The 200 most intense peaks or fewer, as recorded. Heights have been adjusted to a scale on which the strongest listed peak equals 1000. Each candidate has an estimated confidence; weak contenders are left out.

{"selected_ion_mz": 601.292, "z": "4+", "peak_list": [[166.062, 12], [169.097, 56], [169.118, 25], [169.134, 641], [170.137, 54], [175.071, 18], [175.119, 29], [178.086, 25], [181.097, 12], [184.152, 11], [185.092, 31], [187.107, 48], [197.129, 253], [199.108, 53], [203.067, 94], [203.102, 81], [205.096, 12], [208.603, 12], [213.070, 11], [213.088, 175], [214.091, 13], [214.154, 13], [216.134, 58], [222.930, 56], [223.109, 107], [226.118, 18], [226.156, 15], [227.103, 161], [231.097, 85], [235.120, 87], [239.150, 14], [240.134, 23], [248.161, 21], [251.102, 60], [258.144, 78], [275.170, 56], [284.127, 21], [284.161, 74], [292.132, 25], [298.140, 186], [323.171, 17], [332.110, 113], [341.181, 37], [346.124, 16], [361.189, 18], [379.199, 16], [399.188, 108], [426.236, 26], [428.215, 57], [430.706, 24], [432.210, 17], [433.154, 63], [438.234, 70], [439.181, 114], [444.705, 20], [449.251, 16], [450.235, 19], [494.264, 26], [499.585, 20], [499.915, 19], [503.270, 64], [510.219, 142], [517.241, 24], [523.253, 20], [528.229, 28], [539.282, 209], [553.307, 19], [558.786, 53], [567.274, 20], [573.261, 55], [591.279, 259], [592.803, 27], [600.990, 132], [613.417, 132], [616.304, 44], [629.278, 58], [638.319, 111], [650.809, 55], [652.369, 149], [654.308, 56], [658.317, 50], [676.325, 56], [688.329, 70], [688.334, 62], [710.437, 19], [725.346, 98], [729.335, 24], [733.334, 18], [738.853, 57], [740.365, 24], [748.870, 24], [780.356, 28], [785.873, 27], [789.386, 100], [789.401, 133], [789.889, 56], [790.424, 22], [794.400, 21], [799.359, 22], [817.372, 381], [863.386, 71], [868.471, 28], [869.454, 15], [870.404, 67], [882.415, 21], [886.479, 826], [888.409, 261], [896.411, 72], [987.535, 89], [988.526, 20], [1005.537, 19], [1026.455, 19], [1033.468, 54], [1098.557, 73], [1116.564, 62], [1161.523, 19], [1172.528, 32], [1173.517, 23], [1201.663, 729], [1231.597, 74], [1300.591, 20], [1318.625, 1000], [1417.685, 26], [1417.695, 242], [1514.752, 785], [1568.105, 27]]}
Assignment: YSKPDPEAPVSDETPHLTYQK
Confidence: confident
Backbone bonds with an ion: 16 of 20 | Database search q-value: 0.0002 | Species: Verticillium dahliae | Residues whose order the peaks leave open: Y1-S2, P4-D5, P15-H16, Q20-K21
Peaks accounted for: 169.10 [internal AP], 169.13 [internal PV-CO], 170.14 [internal PV-CO+i], 175.07 [internal SD-CO], 181.10 [b(3)-H2O(2+)], 185.09 [internal PD-CO], 187.11 [internal VS], 197.13 [internal PV], 199.11 [internal TP], 203.07 [internal SD], 203.10 [internal ET-CO], 213.09 [internal PD], 214.09 [internal PD+i], 216.13 [internal SK], 223.11 [a(2)], 226.16 [internal KP], 227.10 [internal PE], 231.10 [internal ET], 235.12 [internal PH], 251.10 [b(2)], 258.14 [y(2)-NH3], 275.17 [y(2)], 284.16 [internal PVS], 298.14 [internal PEA], 332.11 [internal SDE], 341.18 [internal KPD], 346.12 [internal DET], 361.19 [b(3)-H2O], 379.20 [b(3)], 399.19 [internal PVSD], 428.22 [internal SKPD], 433.15 [internal SDET], 438.23 [y(3)], 439.18 [internal PDPE], 444.71 [b(8)(2+)], 449.25 [internal TPHL], 494.26 [y(8)(2+)], 510.22 [internal PDPEA], 528.23 [internal PVSDE], 539.28 [y(4)], 558.79 [y(9)(2+)], 573.26 [b(5)-H2O], 591.28 [b(5)], 616.30 [y(10)(2+)], 629.28 [internal PVSDET], 650.81 [y(11)-H2O(2+)], 652.37 [y(5)], 688.33 [b(6)], 748.87 [y(13)-H2O(2+)], 799.36 [b(7)-H2O], 817.37 [b(7)], 868.47 [y(7)-H2O], 869.45 [y(7)-NH3], 870.40 [b(8)-H2O], 886.48 [y(7)], 888.41 [b(8)], 987.54 [y(8)], 1098.56 [y(9)-H2O], 1116.56 [y(9)], 1231.60 [y(10)], 1318.63 [y(11)], 1417.70 [y(12)], 1514.75 [y(13)]

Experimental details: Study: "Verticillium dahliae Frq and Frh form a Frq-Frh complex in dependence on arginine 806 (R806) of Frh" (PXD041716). The biological material was derived from Verticillium dahliae JR2. Conditions of this sample: strain: JR2; material: mycelium; medium: simulated xylem medium; time: 2 days; extract: GFP pull-down eluate. Protease: trypsin. Tandem mass spectra were obtained on Q Exactive HF. Fragments with a clear isotope pattern were recalculated as singly charged ions.